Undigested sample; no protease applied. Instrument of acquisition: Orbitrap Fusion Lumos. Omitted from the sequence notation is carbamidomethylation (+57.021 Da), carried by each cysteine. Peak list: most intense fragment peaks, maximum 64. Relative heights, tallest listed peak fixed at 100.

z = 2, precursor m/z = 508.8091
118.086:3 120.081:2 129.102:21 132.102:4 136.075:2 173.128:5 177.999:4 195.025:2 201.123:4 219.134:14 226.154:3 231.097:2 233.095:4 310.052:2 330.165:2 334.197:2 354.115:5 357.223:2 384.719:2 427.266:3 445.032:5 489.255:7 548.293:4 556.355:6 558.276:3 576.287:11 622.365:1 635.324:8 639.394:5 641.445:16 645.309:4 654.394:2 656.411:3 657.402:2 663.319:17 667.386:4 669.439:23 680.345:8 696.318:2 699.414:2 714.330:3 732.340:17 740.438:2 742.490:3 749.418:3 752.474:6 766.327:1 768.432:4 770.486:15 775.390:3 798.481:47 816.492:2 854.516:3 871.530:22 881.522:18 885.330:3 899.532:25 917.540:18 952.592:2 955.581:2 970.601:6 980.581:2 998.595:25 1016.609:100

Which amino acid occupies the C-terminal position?
Valine, written V.

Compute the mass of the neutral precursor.
In daltons, 1015.604, from (m/z − 1.00728) × 2.

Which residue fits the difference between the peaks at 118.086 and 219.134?
The two peaks differ by 101.048; this matches threonine (T), residue mass 101.048.

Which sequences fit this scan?
SLRKAIETV, probability 0.99

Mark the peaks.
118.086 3 y1
120.081 2 ?
129.102 21 ?
132.102 4 ?
136.075 2 ?
173.128 5 a2
177.999 4 ?
195.025 2 ?
201.123 4 b2
219.134 14 y2
226.154 3 ?
231.097 2 ?
233.095 4 ?
310.052 2 ?
330.165 2 y3-H2O
334.197 2 ?
354.115 5 ?
357.223 2 b3
384.719 2 ?
427.266 3 ?
445.032 5 ?
489.255 7 ?
548.293 4 ?
556.355 6 b5
558.276 3 ?
576.287 11 ?
622.365 1 ?
635.324 8 ?
639.394 5 ?
641.445 16 a6
645.309 4 ?
654.394 2 ?
656.411 3 ?
657.402 2 ?
663.319 17 ?
667.386 4 ?
669.439 23 b6
680.345 8 ?
696.318 2 ?
699.414 2 ?
714.330 3 ?
732.340 17 ?
740.438 2 ?
742.490 3 ?
749.418 3 ?
752.474 6 ?
766.327 1 ?
768.432 4 ?
770.486 15 a7
775.390 3 ?
798.481 47 b7
816.492 2 y7
854.516 3 ?
871.530 22 a8
881.522 18 b8-H2O
885.330 3 ?
899.532 25 b8
917.540 18 ?
952.592 2 ?
955.581 2 ?
970.601 6 ?
980.581 2 ?
998.595 25 ?
1016.609 100 parent